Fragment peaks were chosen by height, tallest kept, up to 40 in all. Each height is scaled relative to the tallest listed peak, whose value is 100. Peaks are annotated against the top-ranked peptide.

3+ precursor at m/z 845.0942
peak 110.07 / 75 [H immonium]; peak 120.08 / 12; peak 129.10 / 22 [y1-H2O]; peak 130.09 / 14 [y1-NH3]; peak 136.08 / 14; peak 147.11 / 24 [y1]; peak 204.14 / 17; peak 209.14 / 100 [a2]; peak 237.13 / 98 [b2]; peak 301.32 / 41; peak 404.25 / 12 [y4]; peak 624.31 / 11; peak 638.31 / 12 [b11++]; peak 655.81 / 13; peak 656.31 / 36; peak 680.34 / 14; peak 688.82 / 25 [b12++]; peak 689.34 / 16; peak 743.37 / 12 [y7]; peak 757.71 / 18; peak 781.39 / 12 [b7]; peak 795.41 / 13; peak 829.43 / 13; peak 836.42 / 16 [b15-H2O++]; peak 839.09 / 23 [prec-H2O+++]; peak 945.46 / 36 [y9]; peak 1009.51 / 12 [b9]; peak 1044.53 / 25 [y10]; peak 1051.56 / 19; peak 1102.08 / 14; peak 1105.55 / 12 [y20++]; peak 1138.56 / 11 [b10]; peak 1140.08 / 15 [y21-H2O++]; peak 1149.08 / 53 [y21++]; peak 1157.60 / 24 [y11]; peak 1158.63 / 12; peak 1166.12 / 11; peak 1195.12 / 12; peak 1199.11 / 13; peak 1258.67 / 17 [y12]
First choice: HVSSLAWLDEHTLVTTSHDASVK, 0.99
Molecular formula: C111H173N31O37 | Precursor error: -0.0 ppm | Matched intensity: 68% | Bond coverage: 12 of 22 | Taxon: Mus musculus | Measured neutral mass: 2532.261 Da | Cleavage: one end was not made by the enzyme

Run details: The sample was prepared from Mus musculus. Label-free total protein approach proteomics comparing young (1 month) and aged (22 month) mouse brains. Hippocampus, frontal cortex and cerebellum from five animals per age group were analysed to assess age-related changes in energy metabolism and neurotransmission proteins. Sample details: strain: C57BL/10J; extract: SDS lysate, MED FASP LysC and trypsin digest. The peptides result from digestion with trypsin. Mass spectrometer Q Exactive HF, fragmentation HCD.